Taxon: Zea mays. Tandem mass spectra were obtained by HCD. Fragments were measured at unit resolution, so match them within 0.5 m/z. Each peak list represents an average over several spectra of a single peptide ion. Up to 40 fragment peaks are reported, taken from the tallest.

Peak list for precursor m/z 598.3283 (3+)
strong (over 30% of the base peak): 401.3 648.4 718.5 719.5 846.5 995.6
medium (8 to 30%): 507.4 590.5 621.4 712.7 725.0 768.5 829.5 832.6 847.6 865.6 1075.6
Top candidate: VLQGHIALDQAVFPER (probable, 90%)
Modifications: none | Formula: C81H129N23O23 | Explained intensity: 57%
Fragment ions:
mz,ion
401.3,y3
507.4,a5
648.4,b6
718.5,y6
829.5,y7-NH3
832.6,b8
846.5,y7
1075.6,b10